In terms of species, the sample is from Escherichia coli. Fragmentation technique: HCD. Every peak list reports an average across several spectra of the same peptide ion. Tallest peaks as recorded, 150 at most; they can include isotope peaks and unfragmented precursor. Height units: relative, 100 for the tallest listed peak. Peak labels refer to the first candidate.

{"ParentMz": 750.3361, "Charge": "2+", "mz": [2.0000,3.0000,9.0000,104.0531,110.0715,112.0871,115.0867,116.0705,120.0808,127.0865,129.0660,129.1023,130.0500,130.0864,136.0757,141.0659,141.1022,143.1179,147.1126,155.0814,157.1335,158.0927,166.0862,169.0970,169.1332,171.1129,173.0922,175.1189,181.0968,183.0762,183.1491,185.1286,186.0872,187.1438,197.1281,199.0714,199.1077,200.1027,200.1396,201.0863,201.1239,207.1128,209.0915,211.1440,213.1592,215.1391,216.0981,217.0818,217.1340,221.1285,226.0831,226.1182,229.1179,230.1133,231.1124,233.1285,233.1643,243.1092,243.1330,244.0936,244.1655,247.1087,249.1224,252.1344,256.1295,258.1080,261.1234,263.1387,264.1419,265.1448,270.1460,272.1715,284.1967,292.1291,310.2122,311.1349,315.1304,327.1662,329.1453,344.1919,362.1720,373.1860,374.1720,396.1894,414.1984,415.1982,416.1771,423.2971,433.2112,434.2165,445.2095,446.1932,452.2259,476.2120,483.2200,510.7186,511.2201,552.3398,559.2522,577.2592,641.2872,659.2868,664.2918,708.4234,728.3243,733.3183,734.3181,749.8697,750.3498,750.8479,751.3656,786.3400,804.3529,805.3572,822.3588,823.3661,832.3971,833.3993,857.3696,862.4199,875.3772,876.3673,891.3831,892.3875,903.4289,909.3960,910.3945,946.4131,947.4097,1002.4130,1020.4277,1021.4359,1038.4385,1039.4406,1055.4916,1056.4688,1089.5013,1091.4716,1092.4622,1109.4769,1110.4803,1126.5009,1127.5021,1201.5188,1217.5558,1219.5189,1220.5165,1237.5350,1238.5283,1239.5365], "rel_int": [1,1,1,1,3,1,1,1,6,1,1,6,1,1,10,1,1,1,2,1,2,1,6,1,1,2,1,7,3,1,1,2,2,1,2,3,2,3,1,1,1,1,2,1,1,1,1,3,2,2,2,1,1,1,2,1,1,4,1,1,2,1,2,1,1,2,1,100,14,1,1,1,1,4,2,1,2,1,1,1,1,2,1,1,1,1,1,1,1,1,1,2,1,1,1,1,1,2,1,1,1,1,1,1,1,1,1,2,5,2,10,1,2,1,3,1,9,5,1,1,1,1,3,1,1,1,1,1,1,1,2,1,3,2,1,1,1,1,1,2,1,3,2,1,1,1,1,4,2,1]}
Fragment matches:
166.09: y1
263.14: y2
261.12: b2
362.17: b3
433.21: b4
577.26: b6
664.29: b7
822.36: b9
909.40: b10
1038.44: b11
1109.48: b12
1237.54: b13
373.19: y3-18
374.17: y3-17
445.21: y4-17
559.25: b6-18
733.32: b8-18
804.35: b9-18
891.38: b10-18
1020.43: b11-18
1091.47: b12-18
1219.52: b13-18
233.13: a2
129.07: AG internal
155.08: TA-18 internal
171.11: PT-28 internal
173.09: TA internal
181.10: PT-18 internal
183.08: EA-18 internal
199.07: SE-18 internal
199.11: PT internal
200.10: AQ internal
201.09: EA internal
216.10: AGS internal
217.08: SE internal
226.12: QP internal
230.11: TAG internal
252.13: PTA-18 internal
270.15: PTA internal
311.13: EAQ-18 internal
327.17: PTAG internal
329.15: EAQ internal
414.20: PTAGS internal
416.18: SEAQ internal
120.08: F immonium
136.08: Y immonium
264.14: y2 M+1
265.14: y2 M+2
734.32: b8-18 M+1
805.36: b9-18 M+1
823.37: b9 M+1
892.39: b10-18 M+1
910.39: b10 M+1
1021.44: b11-18 M+1
1039.44: b11 M+1
1092.46: b12-18 M+1
1110.48: b12 M+1
1220.52: b13-18 M+1
1238.53: b13 M+1
1239.54: b13 M+2
Best candidate: YPTAGSSSASEAQPF, fairly high
Modifications: none; Chemical formula: C65H94N16O25; Taxon: Escherichia coli; Residues the ladder does not order: Y1-P2, G5-S6, S8-A9